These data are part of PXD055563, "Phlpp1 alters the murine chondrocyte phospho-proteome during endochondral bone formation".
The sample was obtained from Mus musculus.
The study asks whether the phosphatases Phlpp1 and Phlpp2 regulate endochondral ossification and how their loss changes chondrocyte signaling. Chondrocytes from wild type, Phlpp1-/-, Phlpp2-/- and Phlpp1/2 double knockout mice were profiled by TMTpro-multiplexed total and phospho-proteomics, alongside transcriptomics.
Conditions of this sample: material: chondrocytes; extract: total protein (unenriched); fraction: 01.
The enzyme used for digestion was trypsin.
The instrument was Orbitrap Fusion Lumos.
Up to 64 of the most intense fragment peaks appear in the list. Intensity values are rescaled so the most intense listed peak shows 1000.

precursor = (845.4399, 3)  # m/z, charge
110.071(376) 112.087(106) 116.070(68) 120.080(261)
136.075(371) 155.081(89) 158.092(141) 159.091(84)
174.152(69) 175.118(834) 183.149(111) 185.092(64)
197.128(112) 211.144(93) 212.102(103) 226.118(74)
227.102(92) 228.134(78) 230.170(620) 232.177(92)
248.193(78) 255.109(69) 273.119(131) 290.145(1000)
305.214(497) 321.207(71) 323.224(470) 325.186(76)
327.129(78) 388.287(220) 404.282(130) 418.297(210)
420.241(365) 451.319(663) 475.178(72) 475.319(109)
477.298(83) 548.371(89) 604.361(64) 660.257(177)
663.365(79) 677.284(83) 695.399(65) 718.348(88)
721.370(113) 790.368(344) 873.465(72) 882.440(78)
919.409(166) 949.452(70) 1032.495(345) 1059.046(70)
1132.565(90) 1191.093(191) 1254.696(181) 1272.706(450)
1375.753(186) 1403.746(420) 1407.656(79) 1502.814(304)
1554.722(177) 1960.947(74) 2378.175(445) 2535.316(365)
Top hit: (tmtpro)-DK(tmtpro)EFGSMVLELNASDDR, probability 0.99
Monoisotopic mass: 2533.2979 Da
Mass error: -0.0 ppm
Intensity explained: 47%
Bonds covered: 9 of 16
From protein: Replication factor C subunit 5 (Rfc5, Q9D0F6)
Location: 79-95
Neutral mass: 2533.298 Da
Peak identities:
imm R-NH3	112.087
imm F	120.080
y1-NH3	158.092
y1	175.118
LN internal	228.134
y2-NH3	273.119
y2	290.145
intact tag	305.214
b1	420.241
y4-NH3	475.178
y6-NH3	660.257
y6	677.284
y7	790.368
y8	919.409
y9	1032.495
b6-H2O	1254.696
b6	1272.706
a7	1375.753
b7	1403.746
b8	1502.814